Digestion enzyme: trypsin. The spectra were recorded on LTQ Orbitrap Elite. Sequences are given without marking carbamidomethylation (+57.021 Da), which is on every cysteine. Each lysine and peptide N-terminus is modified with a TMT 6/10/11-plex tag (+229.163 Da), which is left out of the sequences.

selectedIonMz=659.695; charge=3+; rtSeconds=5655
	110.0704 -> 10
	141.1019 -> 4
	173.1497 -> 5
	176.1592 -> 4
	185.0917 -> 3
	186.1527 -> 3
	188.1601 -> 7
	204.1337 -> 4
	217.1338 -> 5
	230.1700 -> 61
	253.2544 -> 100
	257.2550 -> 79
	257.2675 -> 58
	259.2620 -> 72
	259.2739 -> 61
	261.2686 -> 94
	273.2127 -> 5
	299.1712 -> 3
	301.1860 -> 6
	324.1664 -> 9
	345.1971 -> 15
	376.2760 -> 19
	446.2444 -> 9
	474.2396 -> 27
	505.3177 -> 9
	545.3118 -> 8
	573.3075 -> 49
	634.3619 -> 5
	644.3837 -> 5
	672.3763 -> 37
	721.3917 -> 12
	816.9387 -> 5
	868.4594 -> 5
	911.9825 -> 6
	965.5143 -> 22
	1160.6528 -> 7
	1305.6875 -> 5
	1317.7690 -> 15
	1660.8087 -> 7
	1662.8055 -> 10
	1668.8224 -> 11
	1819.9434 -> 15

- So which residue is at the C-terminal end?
  Lysine (K).

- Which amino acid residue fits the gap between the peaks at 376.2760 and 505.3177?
  The interval measures 129.0417 and matches glutamine (Q) with deamidation, residue mass 129.0426.

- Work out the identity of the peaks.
  230.1700 -> whole tag; 573.3075 -> b3; 672.3763 -> b4; 474.2396 -> b2; 965.5143 -> y6; 376.2760 -> y1; 345.1971 -> b1; 721.3917 -> y4; 446.2444 -> a2; 505.3177 -> y2; 545.3118 -> a3; 644.3837 -> a4; 634.3619 -> y3; 816.9387 -> y12^2; 1305.6875 -> y9; 868.4594 -> y5

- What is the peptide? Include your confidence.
  DEVVPSRPFSEQ(deam)K
Conf.: 0.99
Close rivals: none close

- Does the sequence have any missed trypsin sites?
  Zero missed sites.